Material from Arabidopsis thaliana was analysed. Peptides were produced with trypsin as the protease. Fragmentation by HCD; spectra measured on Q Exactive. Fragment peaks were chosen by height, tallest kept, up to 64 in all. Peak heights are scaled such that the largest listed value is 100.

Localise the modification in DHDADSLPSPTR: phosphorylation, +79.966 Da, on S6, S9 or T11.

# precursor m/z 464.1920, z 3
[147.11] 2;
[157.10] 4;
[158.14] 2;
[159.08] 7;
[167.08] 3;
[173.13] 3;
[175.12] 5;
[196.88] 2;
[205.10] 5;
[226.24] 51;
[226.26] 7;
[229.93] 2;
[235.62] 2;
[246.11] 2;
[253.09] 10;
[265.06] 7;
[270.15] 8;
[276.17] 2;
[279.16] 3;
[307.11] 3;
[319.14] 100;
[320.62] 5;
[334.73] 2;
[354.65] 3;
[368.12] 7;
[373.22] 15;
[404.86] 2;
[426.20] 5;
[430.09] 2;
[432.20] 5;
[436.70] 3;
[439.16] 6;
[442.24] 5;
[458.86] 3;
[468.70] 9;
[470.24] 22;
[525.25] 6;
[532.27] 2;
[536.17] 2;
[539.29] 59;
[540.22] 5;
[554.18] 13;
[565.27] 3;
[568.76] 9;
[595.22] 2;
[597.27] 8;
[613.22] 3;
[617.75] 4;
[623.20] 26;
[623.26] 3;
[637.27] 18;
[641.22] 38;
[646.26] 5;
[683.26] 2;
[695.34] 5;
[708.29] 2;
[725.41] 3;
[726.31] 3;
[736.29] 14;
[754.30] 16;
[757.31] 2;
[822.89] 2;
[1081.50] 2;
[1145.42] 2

The site is S9, that is, DHDADSLPS(+79.97)PTR. The observation of y2 at 276.17 and y3 at 373.22 is consistent with S9 and inconsistent with T11. Compatible with y5(2+) at 319.14, y5 at 637.27 and b6 at 641.22: S9. Not compatible: S6.

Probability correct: 99%
Interpreted peaks:
175.12 → y1
253.09 → b2
265.06 → PS(+79.97) internal
270.15 → y5-H3PO4(2+)
276.17 → y2
319.14 → y5(2+)
368.12 → b3
373.22 → y3
439.16 → b4
442.24 → y4-H3PO4
536.17 → b5-H2O
539.29 → y5-H3PO4
540.22 → y4
554.18 → b5
613.22 → a6
623.20 → b6-H2O
637.27 → y5
641.22 → b6
726.31 → a7
736.29 → b7-H2O
754.30 → b7